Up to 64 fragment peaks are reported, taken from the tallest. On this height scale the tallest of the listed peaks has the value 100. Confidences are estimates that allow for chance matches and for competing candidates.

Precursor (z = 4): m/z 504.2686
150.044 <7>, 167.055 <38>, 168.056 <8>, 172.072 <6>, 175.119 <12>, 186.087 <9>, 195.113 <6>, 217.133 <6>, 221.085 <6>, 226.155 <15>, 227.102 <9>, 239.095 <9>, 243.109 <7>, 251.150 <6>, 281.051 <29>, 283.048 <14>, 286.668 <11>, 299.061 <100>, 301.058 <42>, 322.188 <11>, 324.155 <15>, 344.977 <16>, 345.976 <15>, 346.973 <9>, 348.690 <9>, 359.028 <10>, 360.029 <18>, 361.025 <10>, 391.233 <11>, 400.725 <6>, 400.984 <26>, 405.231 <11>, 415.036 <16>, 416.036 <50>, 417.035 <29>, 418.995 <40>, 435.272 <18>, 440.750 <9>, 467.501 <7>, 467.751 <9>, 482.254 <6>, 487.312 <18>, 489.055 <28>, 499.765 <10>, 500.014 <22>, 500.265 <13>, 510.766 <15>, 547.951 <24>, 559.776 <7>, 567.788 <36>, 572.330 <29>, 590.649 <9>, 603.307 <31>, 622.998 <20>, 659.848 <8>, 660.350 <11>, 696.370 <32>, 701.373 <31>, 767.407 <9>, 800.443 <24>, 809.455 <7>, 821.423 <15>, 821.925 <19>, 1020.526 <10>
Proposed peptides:
  FPKPPEIANGYVEHLFR | very strong
Monoisotopic mass: 2013.0472 Da
Precursor mass error: -1.0 ppm
Explained intensity: 45%
Cleavages seen: 14 of 16
Measured neutral mass: 2013.045 Da
Residues the ladder does not order: P4-E6
Fragment ions: 175.119 (y1); 217.133 (a2); 243.109 (ANG internal); 286.668 (y4²⁺); 322.188 (y2); 324.155 (PPE internal); 348.690 (b6²⁺); 400.725 (y6²⁺); 405.231 (b7²⁺); 435.272 (y3); 440.750 (b8²⁺); 467.501 (y16⁴⁺); 467.751 (y16⁴⁺ M+1); 482.254 (y7²⁺); 499.765 (precursor-H2O⁴⁺); 500.014 (precursor-NH3⁴⁺); 500.265 (precursor-NH3⁴⁺ M+1); 510.766 (y8²⁺); 547.951 (y14³⁺); 567.788 (y9²⁺); 572.330 (y4); 590.649 (y15³⁺); 603.307 (y10²⁺); 622.998 (y16³⁺); 659.848 (y11²⁺); 660.350 (y11²⁺ M+1); 696.370 (b6); 701.373 (y5); 800.443 (y6); 809.455 (b7); 821.423 (y14²⁺); 821.925 (y14²⁺ M+1); 1020.526 (y8)

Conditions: Experimental condition: material: plasma. Digestion enzyme: trypsin. MS/MS fragmentation: HCD.